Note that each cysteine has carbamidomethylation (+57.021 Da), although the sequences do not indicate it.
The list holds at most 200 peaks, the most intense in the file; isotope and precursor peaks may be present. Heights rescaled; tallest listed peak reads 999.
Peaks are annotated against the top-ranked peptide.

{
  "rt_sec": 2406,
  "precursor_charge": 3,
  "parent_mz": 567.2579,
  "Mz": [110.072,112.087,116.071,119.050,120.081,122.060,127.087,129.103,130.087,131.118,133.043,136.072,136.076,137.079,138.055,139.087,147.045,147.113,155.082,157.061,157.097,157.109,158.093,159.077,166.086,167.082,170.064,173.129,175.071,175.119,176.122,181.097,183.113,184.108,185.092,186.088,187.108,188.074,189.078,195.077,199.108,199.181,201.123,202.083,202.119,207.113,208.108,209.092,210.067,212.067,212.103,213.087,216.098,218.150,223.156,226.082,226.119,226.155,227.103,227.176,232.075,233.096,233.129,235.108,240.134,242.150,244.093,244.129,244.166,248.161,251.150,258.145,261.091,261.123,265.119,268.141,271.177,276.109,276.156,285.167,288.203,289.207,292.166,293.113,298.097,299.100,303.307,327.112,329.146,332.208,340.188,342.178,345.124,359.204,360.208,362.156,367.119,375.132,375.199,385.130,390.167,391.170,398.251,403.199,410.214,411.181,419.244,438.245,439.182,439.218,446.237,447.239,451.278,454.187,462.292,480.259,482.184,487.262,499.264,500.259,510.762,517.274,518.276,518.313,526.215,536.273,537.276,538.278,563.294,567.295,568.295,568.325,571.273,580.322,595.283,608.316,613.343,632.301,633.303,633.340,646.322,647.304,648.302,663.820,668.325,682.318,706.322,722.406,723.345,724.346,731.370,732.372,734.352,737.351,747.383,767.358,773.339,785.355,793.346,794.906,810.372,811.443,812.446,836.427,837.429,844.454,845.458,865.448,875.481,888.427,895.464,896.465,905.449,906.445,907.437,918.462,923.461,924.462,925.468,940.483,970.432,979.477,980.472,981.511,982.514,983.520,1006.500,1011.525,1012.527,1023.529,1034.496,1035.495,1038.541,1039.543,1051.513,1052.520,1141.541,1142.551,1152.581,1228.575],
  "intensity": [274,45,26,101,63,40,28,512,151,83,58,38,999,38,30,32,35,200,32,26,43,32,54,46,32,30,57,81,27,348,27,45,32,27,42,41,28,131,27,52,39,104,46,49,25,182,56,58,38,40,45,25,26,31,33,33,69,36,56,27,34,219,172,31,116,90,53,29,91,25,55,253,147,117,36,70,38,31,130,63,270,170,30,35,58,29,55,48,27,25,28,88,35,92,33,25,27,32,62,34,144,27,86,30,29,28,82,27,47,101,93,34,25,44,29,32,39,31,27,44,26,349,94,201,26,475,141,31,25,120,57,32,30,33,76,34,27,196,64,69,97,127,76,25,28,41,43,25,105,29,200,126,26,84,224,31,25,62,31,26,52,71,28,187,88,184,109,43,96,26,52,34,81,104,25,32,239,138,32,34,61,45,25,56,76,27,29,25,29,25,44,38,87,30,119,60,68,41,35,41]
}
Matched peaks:
- y_1 +R, 175.119
- y_3 +PS, 359.204
- y_4 +S, 446.237
- y_5 +A, 517.274
- y_6 +D, 632.301
- y_7 +V, 731.370
- y_8 +L, 844.454
- y_9 +H, 981.511
- y_10 +C, 1141.541
- y_10++, 571.273
- y_11 +S, 1228.575
- b_2 +ME, 261.091
- b_3 +N, 375.132
- y_1-H2O, 157.109
- y_1-NH3, 158.093
- y_3-NH3, 342.178
- y_5-H2O, 499.264
- a_2, 233.096
- internal PSC-H2O, 327.112
- internal PSC, 345.124
- internal SCH-H2O, 367.119
- internal SCH, 385.130
- internal CHL, 411.181
- internal PSCH, 482.184
- imm. H, 110.072
- imm. R-NH3, 112.087
- imm. C(cam), 133.043
- y_1 13C, 176.122
- y_3 13C, 360.208
- y_4 13C, 447.239
- y_5 13C, 518.276
- y_6 13C, 633.303
- y_7 13C, 732.372
- y_8 13C, 845.458
- y_10 13C, 1142.551
Matches:
#1 MENPSCHLVDASPSR: 0.99
Calculated monoisotopic mass: 1698.7454 Da
Precursor error: +3.8 ppm
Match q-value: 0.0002
Organism: Mus musculus
Observed mass: 1698.752 Da

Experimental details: The sample material stems from Mus musculus. The peptides result from digestion with trypsin. Fragmentation by HCD; spectra measured on Q Exactive HF.